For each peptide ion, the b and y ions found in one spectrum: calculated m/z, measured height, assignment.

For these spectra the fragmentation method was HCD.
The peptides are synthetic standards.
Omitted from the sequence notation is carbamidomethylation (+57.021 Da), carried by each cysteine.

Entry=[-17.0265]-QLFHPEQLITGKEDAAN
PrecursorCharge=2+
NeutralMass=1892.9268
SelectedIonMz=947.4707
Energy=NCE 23
* 133.061 40 "y1"
* 275.135 30 "y3"
* 509.251 1000 "b4"
* 519.205 90 "y5"
* 647.299 70 "y6"
* 693.349 80 "y13(2+)"
* 704.321 250 "y7"
* 735.346 150 "b6"
* 752.893 300 "b13(2+)"
* 761.878 250 "y14(2+)"
* 805.369 400 "y8"
* 810.407 620 "b14(2+)"
* 835.413 80 "y15(2+)"
* 845.925 480 "b15(2+)"
* 863.405 210 "b7"
* 881.444 920 "b16(2+)"
* 918.453 170 "y9"
* 976.489 410 "b8"
* 1031.537 70 "y10"
* 1089.573 940 "b9"
* 1159.595 60 "y11"
* 1190.620 360 "b10"
* 1247.642 130 "b11"
* 1375.737 120 "b12"
* 1385.691 720 "y13"
$$$$

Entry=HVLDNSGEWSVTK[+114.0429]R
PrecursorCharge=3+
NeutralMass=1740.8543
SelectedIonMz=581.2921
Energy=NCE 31
* 175.119 100 "y1"
* 237.135 150 "b2"
* 259.656 20 "y3(2+)"
* 309.190 30 "y4(2+)"
* 333.664 20 "b6(2+)"
* 350.219 50 "b3"
* 352.706 40 "y5(2+)"
* 362.175 20 "b7(2+)"
* 417.257 90 "y2"
* 426.696 30 "b8(2+)"
* 445.746 120 "y6(2+)"
* 465.246 80 "b4"
* 518.305 570 "y3"
* 519.736 40 "b9(2+)"
* 563.252 20 "b10(2+)"
* 579.289 110 "b5"
* 617.373 450 "y4"
* 666.321 100 "b6"
* 704.405 1000 "y5"
* 723.342 210 "b7"
* 852.385 750 "b8"
* 890.484 430 "y6"
* 1019.527 50 "y7"
* 1038.464 50 "b9"
* 1076.548 40 "y8"
* 1125.496 30 "b10"
* 1163.580 10 "y9"
$$$$

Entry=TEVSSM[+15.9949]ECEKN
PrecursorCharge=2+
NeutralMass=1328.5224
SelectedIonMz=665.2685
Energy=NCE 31
* 133.061 40 "y1"
* 231.098 1000 "b2"
* 261.156 90 "y2"
* 330.166 150 "b3"
* 390.198 30 "y3"
* 417.198 50 "b4"
* 457.173 40 "y7(2+)"
* 500.689 30 "y8(2+)"
* 550.229 190 "y4"
* 679.272 50 "y5"
* 826.307 60 "y6"
* 913.339 180 "y7"
* 1000.371 510 "y8"
* 1069.381 10 "b9"
* 1099.439 320 "y9"
$$$$

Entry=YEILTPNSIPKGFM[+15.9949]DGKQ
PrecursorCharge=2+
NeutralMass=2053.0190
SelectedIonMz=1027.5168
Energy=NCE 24
* 293.113 300 "b2"
* 332.193 200 "y3"
* 406.197 400 "b3"
* 519.281 200 "b4"
* 620.329 300 "b5"
* 717.856 300 "y13(2+)"
* 768.380 200 "y14(2+)"
* 824.922 200 "y15(2+)"
* 881.464 300 "y16(2+)"
* 954.482 100 "b17(2+)"
* 1023.493 600 "y9"
* 1031.541 200 "b9"
* 1434.705 1000 "y13"
* 1535.752 200 "y14"
$$$$

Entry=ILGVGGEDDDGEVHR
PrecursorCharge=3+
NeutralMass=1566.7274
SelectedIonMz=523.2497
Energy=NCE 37
* 156.593 10 "y2(2+)"
* 175.119 510 "y1"
* 206.127 20 "y3(2+)"
* 227.175 470 "b2"
* 284.197 300 "b3"
* 299.159 70 "y5(2+)"
* 312.178 510 "y2"
* 356.672 60 "y6(2+)"
* 411.246 450 "y3"
* 414.186 70 "y7(2+)"
* 471.699 140 "y8(2+)"
* 536.221 70 "y9(2+)"
* 540.289 130 "y4"
* 564.731 140 "y10(2+)"
* 593.242 460 "y11(2+)"
* 597.310 1000 "y5"
* 642.776 50 "y12(2+)"
* 671.287 80 "y13(2+)"
* 712.337 580 "y6"
* 827.364 460 "y7"
* 942.391 590 "y8"
* 1071.434 130 "y9"
* 1128.455 170 "y10"
* 1185.477 620 "y11"
* 1284.545 10 "y12"
* 1341.567 10 "y13"
$$$$

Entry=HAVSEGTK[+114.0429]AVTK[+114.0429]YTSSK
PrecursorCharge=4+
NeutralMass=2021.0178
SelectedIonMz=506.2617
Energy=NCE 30
* 147.113 200 "y1"
* 209.103 330 "b2"
* 234.145 180 "y2"
* 262.627 40 "b5(2+)"
* 293.148 40 "y5(2+)"
* 308.172 240 "b3"
* 321.177 350 "y3"
* 395.204 210 "b4"
* 414.217 110 "y6(2+)"
* 422.225 550 "y4"
* 462.730 40 "b8(2+)"
* 464.740 260 "y7(2+)"
* 481.260 70 "y11(3+)"
* 498.249 110 "b9(2+)"
* 500.267 90 "y12(3+)"
* 514.275 140 "y8(2+)"
* 524.246 190 "b5"
* 534.274 50 "b13(3+)"
* 543.281 40 "y13(3+)"
* 547.783 110 "b10(2+)"
* 549.793 100 "y9(2+)"
* 572.292 50 "y14(3+)"
* 581.268 220 "b6"
* 585.288 1000 "y5"
* 598.307 120 "b11(2+)"
* 670.862 220 "y10(2+)"
* 682.315 200 "b7"
* 721.386 120 "y11(2+)"
* 749.897 110 "y12(2+)"
* 800.908 50 "b13(2+)"
* 814.418 50 "y13(2+)"
* 827.426 170 "y6"
* 928.473 210 "y7"
* 1027.542 40 "y8"
* 1098.579 60 "y9"
$$$$

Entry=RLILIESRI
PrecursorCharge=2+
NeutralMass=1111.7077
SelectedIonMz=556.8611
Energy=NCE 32
* 132.102 70 "y1"
* 270.192 40 "b2"
* 375.235 930 "y3"
* 383.277 50 "b3"
* 491.314 370 "b8(2+)"
* 496.361 160 "b4"
* 504.278 60 "y4"
* 609.445 290 "b5"
* 617.362 130 "y5"
* 730.446 210 "y6"
* 738.487 1000 "b6"
* 825.519 110 "b7"
* 843.530 290 "y7"
* 956.614 250 "y8"
$$$$

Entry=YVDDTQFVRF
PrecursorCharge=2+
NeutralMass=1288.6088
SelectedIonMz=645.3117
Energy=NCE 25
* 166.086 20 "y1"
* 263.139 1000 "b2"
* 322.187 430 "y2"
* 378.166 170 "b3"
* 421.256 160 "y3"
* 493.193 100 "b4"
* 562.772 40 "b9(2+)"
* 563.780 150 "y9(2+)"
* 568.324 210 "y4"
* 594.241 70 "b5"
* 696.383 140 "y5"
* 722.299 40 "b6"
* 797.430 130 "y6"
* 869.368 20 "b7"
* 912.457 100 "y7"
* 968.436 30 "b8"
* 1027.484 640 "y8"
* 1126.553 30 "y9"
$$$$